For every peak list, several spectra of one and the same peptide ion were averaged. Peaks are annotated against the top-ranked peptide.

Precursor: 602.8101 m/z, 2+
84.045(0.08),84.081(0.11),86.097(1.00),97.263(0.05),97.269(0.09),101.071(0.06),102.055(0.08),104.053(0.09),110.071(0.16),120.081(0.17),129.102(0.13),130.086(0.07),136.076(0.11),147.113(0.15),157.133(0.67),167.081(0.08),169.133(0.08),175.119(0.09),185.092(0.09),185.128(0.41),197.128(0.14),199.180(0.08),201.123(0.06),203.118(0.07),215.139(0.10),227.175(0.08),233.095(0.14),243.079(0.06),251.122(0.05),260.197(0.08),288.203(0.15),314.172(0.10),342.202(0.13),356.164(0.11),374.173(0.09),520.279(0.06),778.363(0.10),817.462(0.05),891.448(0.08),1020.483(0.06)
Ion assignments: y1 +K at 147.113; y2 +L at 260.197; y4 +MQ[Deamidated] at 520.279; y6 +EE at 778.363; y7 +I at 891.448; y8 +E at 1020.483; b2 +AL at 185.128; b3 +E at 314.172; y1-H2O at 129.102; y1-NH3 at 130.086; a2 at 157.133; internal MQ[Deamidated]L at 374.173; immonium E-H2O at 84.045; immonium K-NH3 at 84.081; immonium L/I at 86.097; immonium E at 102.055; immonium M at 104.053
Peptide: ALEIEEMQ[Deamidated]LK (near certain)
Mods: deamidation on Q8 | Formula: C52H89N11O19S | Calculated monoisotopic mass: 1203.6057 Da | Matched intensity: 60% | From protein: DNA-directed RNA polymerase subunit beta (rpoB, P0A8V2) | Location: 945-954 | Organism: Escherichia coli | Residues whose order the peaks leave open: A1-L2, M7-Q8

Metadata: The analysed material came from Escherichia coli. Tandem mass spectra were obtained by HCD.